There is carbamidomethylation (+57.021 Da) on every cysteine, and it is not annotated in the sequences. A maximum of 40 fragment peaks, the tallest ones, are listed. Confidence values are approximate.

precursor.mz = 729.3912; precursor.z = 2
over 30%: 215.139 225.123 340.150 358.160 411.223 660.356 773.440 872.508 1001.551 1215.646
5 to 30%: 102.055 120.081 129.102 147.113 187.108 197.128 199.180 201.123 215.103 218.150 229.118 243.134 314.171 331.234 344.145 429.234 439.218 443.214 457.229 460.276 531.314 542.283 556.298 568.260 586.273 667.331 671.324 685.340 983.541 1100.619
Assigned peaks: a1 102.055 | y1-18 129.102 | y1 147.113 | int(DV-28) 187.108 | y2-17 201.123 | int(DV) 215.103 | a2 215.139 | y2 218.150 | b2-18 225.123 | int(LD) 229.118 | b2 243.134 | int(IEA) 314.171 | y3 331.234 | b3-18 340.150 | int(DVE) 344.145 | b3 358.160 | a4 429.234 | b4-18 439.218 | int(DVEV) 443.214 | b4 457.229 | y4 460.276 | y5 531.314 | b5-18 568.260 | b5 586.273 | y6 660.356 | b6-18 667.331 | b6 685.340 | y7 773.440 | y8 872.508 | y9-18 983.541 | y9 1001.551 | y10 1100.619 | y11 1215.646
Peptide call: ELDVEVIEAELAK - 99%
Modified residues: none
Chemical formula: C64H108N14O24
Error: +1.2 ppm
Explained intensity: 90%
Bond coverage: 11 of 12
Neutral mass: 1456.768 Da
Residues whose order the peaks leave open: E1-L2

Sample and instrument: The proteins were cleaved with trypsin. The spectra come from Orbitrap Exploris 480, and fragmentation was by HCD.